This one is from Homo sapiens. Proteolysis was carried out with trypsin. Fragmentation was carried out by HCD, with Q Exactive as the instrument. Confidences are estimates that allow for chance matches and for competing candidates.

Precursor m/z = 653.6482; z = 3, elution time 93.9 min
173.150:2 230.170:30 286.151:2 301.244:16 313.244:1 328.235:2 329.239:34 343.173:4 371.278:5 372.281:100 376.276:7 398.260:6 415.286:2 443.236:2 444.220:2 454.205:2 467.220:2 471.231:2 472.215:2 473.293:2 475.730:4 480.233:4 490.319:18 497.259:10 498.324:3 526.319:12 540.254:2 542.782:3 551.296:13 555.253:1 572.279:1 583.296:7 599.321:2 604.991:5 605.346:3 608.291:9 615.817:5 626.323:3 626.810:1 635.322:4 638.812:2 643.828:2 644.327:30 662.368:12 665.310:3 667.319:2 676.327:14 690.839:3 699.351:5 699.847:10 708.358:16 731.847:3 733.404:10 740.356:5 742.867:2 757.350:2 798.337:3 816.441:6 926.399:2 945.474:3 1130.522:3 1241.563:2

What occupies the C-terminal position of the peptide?
It is lysine (K).

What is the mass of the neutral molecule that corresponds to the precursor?
The value is 1957.923 Da, the product of (m/z − 1.00728) and 3.

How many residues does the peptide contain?
13 residues.

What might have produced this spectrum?
  [TMT6plex]-VC[Trioxidation]QGEREM[Oxidation]AGDNK[TMT6plex] (90%)

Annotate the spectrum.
{"cleaved tag": 230.17, "a_1": 301.24, "b_1": 329.24, "int. GER": 343.17, "y_1": 376.28, "b_6-NH3++": 467.22, "int. QGER": 471.23, "int. GERE": 472.22, "y_2-NH3": 473.29, "b_6++": 475.73, "b_2": 480.23, "y_2": 490.32, "b_7++": 540.25, "y_8-CH4SO++": 551.30, "y_8++": 583.30, "y_3": 605.35, "b_3": 608.29, "y_9-H2O++": 638.81, "y_10-CH4SO++": 644.33, "y_4": 662.37, "b_4": 665.31, "y_10-H2O++": 667.32, "y_10++": 676.33, "y_11-CH4SO++": 708.36, "y_11-NH3++": 731.85, "y_5": 733.40, "y_11++": 740.36, "y_6-CH4SO": 816.44}

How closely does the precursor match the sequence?
Against the calculated m/z of 653.6486, the error is -0.6 ppm.

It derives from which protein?
Stress-70 protein, mitochondrial (HSPA9, P38646), residues 486 to 498.